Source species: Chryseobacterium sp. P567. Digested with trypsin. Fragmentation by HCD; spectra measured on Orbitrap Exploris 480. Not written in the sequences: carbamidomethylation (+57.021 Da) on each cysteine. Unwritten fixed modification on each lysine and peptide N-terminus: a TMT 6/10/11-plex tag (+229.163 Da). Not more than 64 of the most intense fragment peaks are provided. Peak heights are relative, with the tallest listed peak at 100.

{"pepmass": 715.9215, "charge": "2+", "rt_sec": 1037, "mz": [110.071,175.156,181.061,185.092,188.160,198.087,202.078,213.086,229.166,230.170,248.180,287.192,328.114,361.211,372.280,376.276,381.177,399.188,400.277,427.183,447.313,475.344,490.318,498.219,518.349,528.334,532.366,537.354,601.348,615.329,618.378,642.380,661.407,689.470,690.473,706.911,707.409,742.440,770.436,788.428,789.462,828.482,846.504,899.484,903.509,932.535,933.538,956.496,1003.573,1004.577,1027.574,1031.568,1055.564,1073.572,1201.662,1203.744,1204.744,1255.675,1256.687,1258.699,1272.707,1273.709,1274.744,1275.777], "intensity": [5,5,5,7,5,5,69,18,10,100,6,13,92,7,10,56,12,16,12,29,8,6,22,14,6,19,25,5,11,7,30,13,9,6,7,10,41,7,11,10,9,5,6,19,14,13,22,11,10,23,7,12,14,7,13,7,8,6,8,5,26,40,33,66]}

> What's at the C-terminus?
Lysine, written K.

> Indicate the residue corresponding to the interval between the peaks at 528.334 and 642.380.
Observed difference: 114.046. Matching residue: asparagine (N). Residue mass: 114.043.

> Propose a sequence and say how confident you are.
GLQNQEGVK
Chance of being right: 0.99

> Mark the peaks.
y1 at 376.276, y2 at 475.344, y3 at 532.366, y4 at 661.407, y5 at 789.462, y6 at 903.509, y7 at 1031.568, b1 at 287.192, b2 at 400.277, b3 at 528.334, b4 at 642.380, b5 at 770.436, b6 at 899.484, b7 at 956.496, b8 at 1055.564, a2 at 372.280, a5 at 742.440, a8 at 1027.574, p-H2O++ at 706.911, p-NH3++ at 707.409, whole tag at 230.170